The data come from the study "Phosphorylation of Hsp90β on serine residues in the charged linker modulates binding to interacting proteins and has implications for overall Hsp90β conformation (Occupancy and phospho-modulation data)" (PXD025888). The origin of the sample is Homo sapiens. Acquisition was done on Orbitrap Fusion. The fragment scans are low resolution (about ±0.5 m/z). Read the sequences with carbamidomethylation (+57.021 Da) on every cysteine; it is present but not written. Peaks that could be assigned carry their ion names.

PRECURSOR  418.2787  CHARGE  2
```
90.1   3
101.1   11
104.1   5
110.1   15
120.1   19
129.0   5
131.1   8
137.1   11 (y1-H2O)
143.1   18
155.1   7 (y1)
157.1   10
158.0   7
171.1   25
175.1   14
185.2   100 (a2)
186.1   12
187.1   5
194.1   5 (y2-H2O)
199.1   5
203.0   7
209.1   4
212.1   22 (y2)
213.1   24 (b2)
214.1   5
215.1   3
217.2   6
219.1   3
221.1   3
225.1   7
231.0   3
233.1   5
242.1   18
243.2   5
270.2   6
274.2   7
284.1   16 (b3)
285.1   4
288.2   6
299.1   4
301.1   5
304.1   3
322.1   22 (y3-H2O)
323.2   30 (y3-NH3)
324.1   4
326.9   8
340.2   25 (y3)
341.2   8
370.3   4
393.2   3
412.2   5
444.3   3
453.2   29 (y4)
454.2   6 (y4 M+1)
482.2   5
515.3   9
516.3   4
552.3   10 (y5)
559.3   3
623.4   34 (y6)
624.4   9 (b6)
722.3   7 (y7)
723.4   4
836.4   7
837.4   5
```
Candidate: LVAVLQGK(+8)
Estimated confidence: confident
Close rivals: none in contention
Elemental formula: C32[13C]6H70N8[15N]2O10
Precursor mass error: +1.2 ppm
Matched intensity: 51%
Species: Homo sapiens
Measured neutral mass: 834.543 Da
Order taken from the database: none